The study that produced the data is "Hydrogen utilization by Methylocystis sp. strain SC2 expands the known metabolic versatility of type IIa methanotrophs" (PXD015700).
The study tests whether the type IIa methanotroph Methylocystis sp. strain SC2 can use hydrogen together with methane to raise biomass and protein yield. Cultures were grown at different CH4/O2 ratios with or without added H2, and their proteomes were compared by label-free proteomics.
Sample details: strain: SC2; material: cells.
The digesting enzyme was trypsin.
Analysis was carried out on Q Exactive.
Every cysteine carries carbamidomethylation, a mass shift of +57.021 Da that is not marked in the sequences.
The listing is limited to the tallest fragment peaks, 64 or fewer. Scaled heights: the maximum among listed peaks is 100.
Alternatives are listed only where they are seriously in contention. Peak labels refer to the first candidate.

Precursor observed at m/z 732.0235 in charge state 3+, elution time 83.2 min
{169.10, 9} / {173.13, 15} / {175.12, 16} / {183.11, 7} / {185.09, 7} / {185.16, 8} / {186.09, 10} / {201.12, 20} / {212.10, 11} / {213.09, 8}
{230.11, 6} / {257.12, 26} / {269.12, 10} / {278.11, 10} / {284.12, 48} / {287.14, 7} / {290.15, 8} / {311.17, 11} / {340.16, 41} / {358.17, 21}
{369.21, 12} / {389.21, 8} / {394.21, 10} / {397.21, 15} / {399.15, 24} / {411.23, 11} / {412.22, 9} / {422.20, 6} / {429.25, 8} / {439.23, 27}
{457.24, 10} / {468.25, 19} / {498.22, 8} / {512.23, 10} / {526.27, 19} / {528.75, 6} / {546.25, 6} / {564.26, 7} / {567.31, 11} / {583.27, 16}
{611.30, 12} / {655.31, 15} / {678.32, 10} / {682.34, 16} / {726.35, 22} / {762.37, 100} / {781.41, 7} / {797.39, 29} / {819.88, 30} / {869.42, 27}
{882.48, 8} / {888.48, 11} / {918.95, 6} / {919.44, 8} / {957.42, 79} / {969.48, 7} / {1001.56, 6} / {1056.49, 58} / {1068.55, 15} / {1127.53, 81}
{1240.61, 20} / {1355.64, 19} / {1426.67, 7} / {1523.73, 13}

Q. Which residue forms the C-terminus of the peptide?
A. Arginine, R.

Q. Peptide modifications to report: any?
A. No modifications to list.

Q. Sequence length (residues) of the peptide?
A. The peptide has 21 residues.

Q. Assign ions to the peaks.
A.
y1 +R	175.12
y2 +D	290.15
y3 +V	389.21
y4 +H	526.27
y5 +E	655.31
y6 +A	726.35
y7 +A	797.39
y8 +C	957.42
y9 +V	1056.49
y9^2	528.75
y10 +A	1127.53
y10^2	564.26
y15^2	819.88
y16^2 +V	869.42
y17^2 +V	918.95
y18^2 +T	969.48
b3 +AGQ	257.12
b4 +T	358.17
b5 +V	457.24
b4-H2O	340.16
b5-H2O	439.23
a5	429.25
internal PA	169.10
internal TV-CO	173.13
internal TV-H2O	183.11
internal GQ	186.09
internal TV	201.12
internal QT-H2O	212.10
internal QT	230.11
internal GQT-H2O	269.12
internal PAD	284.12
internal GQT	287.14
internal VEPA	397.21
y17^2 isotope	919.44

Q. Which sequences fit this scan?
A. AGQTVVEPADVAVCAAEHVDR
Certainty: 99%
Alternative assignments: none in contention

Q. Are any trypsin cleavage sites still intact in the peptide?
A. Count: 0.